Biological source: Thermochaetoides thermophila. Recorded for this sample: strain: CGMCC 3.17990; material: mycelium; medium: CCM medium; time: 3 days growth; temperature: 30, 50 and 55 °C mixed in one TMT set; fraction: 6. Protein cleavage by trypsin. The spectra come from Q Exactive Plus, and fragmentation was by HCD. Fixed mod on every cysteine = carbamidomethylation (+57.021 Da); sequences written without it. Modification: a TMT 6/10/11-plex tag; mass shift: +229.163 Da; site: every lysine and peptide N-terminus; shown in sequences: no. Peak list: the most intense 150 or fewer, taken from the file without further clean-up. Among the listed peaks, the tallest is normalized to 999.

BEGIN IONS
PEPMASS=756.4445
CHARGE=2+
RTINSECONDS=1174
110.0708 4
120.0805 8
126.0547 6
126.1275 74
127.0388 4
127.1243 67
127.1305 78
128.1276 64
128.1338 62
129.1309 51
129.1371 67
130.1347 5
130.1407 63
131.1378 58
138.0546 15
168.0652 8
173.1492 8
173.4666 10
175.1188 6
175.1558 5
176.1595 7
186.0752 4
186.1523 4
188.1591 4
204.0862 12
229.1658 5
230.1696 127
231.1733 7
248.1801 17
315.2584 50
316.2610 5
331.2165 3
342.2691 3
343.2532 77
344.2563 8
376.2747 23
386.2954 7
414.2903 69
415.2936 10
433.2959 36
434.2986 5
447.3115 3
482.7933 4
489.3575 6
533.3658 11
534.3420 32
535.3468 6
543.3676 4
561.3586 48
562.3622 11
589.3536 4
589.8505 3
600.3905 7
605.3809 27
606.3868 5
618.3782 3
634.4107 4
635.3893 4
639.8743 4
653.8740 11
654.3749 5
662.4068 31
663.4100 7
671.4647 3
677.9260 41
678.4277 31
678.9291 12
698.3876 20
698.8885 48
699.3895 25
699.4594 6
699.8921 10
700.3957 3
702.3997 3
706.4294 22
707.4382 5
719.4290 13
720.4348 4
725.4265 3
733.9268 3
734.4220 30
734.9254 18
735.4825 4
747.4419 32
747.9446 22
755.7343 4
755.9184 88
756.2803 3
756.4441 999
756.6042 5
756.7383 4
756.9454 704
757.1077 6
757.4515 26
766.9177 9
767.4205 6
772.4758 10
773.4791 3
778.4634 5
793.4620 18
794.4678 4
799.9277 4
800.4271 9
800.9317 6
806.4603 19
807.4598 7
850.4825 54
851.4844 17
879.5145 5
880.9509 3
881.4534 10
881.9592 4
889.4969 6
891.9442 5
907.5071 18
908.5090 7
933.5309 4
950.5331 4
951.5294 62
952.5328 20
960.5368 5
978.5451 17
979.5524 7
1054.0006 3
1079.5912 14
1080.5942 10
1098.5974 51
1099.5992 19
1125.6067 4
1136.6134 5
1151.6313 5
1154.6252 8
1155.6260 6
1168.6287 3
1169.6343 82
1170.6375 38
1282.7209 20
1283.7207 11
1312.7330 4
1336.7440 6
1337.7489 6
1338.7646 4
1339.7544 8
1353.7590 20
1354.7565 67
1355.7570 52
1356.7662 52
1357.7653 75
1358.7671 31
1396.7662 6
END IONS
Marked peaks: 376.2747 (y(1) +K); 433.2959 (y(2) +G); 534.3420 (y(3) +T); 605.3809 (y(4) +A); 706.4294 (y(5) +T); 793.4620 (y(6) +S); 850.4825 (y(7) +G); 951.5294 (y(8) +T); 1098.5974 (y(9) +F); 1169.6343 (y(10) +A); 343.2532 (b(1) +I); 414.2903 (b(2) +A); 561.3586 (b(3) +F); 662.4068 (b(4) +T); 719.4290 (b(5) +G); 806.4603 (b(6) +S); 907.5071 (b(7) +T); 978.5451 (b(8) +A); 1079.5912 (b(9) +T); 1136.6134 (b(10) +G); 1151.6313 (y(10)-H2O); 889.4969 (b(7)-H2O); 960.5368 (b(8)-H2O); 315.2584 (a(1)); 386.2954 (a(2)); 533.3658 (a(3)); 634.4107 (a(4)); 778.4634 (a(6)); 879.5145 (a(7)); 747.4419 (p-H2O²⁺); 756.4441 (p²⁺); 120.0805 (immonium F); 230.1696 (cleaved tag); 126.1275 (tag reporter); 127.1243 (tag reporter); 127.1305 (tag reporter); 128.1276 (tag reporter); 128.1338 (tag reporter); 129.1309 (tag reporter); 129.1371 (tag reporter); 130.1347 (tag reporter); 130.1407 (tag reporter); 131.1378 (tag reporter); 231.1733 (cleaved tag isotope); 316.2610 (a(1) isotope); 344.2563 (b(1) isotope); 415.2936 (b(2) isotope); 434.2986 (y(2) isotope); 535.3468 (y(3) isotope); 562.3622 (b(3) isotope); 606.3868 (y(4) isotope); 663.4100 (b(4) isotope); 707.4382 (y(5) isotope); 720.4348 (b(5) isotope); 747.9446 (p-H2O²⁺ isotope); 756.9454 (p²⁺ isotope); 757.4515 (p²⁺ 2nd isotope); 794.4678 (y(6) isotope); 807.4598 (b(6) isotope); 851.4844 (y(7) isotope); 908.5090 (b(7) isotope); 952.5328 (y(8) isotope); 979.5524 (b(8) isotope); 1080.5942 (b(9) isotope); 1099.5992 (y(9) isotope); 1170.6375 (y(10) isotope)
Peptide matches:
#1 IAFTGSTATGK: confident
Mods: only the fixed ones | Formula: C62[13C]8H116N14[15N]2O20 | Share of listed intensity explained: 78% | Cleavages seen: 10 of 10 | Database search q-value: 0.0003 | Taxon: Chaetomium thermophilum